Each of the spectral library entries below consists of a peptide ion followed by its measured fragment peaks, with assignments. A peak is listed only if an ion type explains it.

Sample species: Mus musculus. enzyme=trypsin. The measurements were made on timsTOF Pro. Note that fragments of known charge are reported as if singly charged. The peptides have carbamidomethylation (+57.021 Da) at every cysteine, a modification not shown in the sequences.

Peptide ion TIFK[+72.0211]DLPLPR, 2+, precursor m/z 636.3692
1) 463.2182 (rel. int. 0.039) (internal FK[+72.0211]D)
2) 482.3096 (rel. int. 0.323) (y4)
3) 677.3477 (rel. int. 0.039) (b5)
4) 710.4207 (rel. int. 0.452) (y6)
5) 790.4324 (rel. int. 0.047) (b6)
6) 910.5392 (rel. int. 0.090) (y7)
7) 983.5605 (rel. int. 0.037) (b8-NH3)
8) 1000.5729 (rel. int. 0.052) (b8)
9) 1057.6018 (rel. int. 1.000) (y8)
10) 1271.7325 (rel. int. 0.715) (parent)
P(correct): 90%

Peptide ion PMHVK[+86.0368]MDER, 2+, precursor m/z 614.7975
1) 304.1650 (rel. int. 0.018) (y2)
2) 465.2279 (rel. int. 0.036) (b4)
3) 764.3597 (rel. int. 0.048) (y5)
4) 863.4294 (rel. int. 0.056) (y6)
5) 925.4338 (rel. int. 0.016) (b7)
6) 1000.4904 (rel. int. 0.082) (y7)
7) 1131.5359 (rel. int. 0.033) (y8)
8) 1228.5826 (rel. int. 1.000) (parent)
P(correct): 90%

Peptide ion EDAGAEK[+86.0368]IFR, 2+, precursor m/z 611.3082
1) 227.0658 (rel. int. 0.017) (b2-H2O)
2) 298.1026 (rel. int. 0.026) (b3-H2O)
3) 355.1241 (rel. int. 0.081) (b4-H2O)
4) 389.7289 (rel. int. 0.022) (y5^2)
5) 426.1623 (rel. int. 0.063) (b5-H2O)
6) 435.2691 (rel. int. 0.117) (y3)
7) 555.2048 (rel. int. 0.046) (b6-H2O)
8) 573.2136 (rel. int. 0.048) (b6)
9) 602.3002 (rel. int. 0.143) (parent-H2O^2)
10) 649.3984 (rel. int. 0.362) (y4)
11) 760.4338 (rel. int. 0.057) (y5-H2O)
12) 769.3365 (rel. int. 0.092) (b7-H2O)
13) 778.4418 (rel. int. 0.428) (y5)
14) 787.3422 (rel. int. 0.039) (b7)
15) 849.4840 (rel. int. 0.152) (y6)
16) 882.4202 (rel. int. 0.035) (b8-H2O)
17) 906.5039 (rel. int. 0.506) (y7)
18) 977.5358 (rel. int. 0.197) (y8)
19) 1092.5699 (rel. int. 0.057) (y9)
20) 1221.6125 (rel. int. 1.000) (parent)
P(correct): 90%

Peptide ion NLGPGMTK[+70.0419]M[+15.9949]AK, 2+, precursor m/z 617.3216
1) 200.1372 (rel. int. 0.024) (a2)
2) 211.1079 (rel. int. 0.020) (b2-NH3)
3) 228.1337 (rel. int. 0.032) (b2)
4) 285.1540 (rel. int. 0.031) (b3)
5) 365.1886 (rel. int. 0.013) (y3)
6) 422.2048 (rel. int. 0.018) (b5-NH3)
7) 475.2464 (rel. int. 0.059) (y8^2)
8) 560.2898 (rel. int. 0.032) (y10^2)
9) 563.3263 (rel. int. 0.025) (y4)
10) 664.3707 (rel. int. 0.082) (y5)
11) 795.4091 (rel. int. 0.017) (y6)
12) 852.4310 (rel. int. 0.068) (y7)
13) 949.4864 (rel. int. 0.317) (y8)
14) 1006.5062 (rel. int. 1.000) (y9)
15) 1016.4847 (rel. int. 0.030) (b9)
P(correct): 90%